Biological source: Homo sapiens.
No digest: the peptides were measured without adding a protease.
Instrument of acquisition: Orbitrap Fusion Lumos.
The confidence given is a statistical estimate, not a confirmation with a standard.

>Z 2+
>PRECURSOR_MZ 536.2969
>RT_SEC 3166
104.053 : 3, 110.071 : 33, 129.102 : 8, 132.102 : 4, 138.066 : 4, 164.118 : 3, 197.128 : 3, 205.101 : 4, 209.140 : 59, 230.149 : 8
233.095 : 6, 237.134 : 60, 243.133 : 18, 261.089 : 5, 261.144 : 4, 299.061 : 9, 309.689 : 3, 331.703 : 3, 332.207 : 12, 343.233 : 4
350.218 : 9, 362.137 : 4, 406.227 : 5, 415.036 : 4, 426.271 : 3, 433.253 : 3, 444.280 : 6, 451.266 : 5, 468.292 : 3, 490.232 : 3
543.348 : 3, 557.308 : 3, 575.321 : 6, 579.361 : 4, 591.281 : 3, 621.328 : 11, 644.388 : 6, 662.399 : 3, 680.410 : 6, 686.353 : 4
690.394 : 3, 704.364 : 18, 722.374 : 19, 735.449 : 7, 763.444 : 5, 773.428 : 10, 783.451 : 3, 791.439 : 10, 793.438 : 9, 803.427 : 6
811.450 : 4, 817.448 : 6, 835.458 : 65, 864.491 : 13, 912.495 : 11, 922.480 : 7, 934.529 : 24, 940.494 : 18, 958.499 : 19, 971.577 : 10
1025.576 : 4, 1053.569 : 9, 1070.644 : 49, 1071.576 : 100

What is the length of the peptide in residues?
Peptide length = 9 residues.

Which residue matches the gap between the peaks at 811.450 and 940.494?
The separation is 129.044, consistent with glutamate (E) at residue mass 129.043.

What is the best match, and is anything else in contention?
HVITKTMEL
Conf.: 99%

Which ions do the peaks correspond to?
| m/z | ion |
|---|---|
| 104.053 | immonium M |
| 110.071 | immonium H |
| 132.102 | y1 |
| 205.101 | TM-CO internal |
| 209.140 | a2 |
| 230.149 | TK internal |
| 233.095 | TM internal |
| 237.134 | b2 |
| 243.133 | y2-H2O |
| 261.089 | ME internal |
| 261.144 | y2 |
| 331.703 | b6-H2O++ |
| 332.207 | b3-H2O |
| 343.233 | ITK internal |
| 350.218 | b3 |
| 362.137 | TME internal |
| 406.227 | b7++ |
| 433.253 | b4-H2O |
| 444.280 | ITKT internal |
| 451.266 | b4 |
| 490.232 | KTME internal |
| 579.361 | b5 |
| 621.328 | y5 |
| 662.399 | b6-H2O |
| 680.410 | b6 |
| 704.364 | y6-H2O |
| 722.374 | y6 |
| 783.451 | a7 |
| 793.438 | b7-H2O |
| 811.450 | b7 |
| 817.448 | y7-H2O |
| 835.458 | y7 |
| 912.495 | a8 |
| 922.480 | b8-H2O |
| 934.529 | y8 |
| 940.494 | b8 |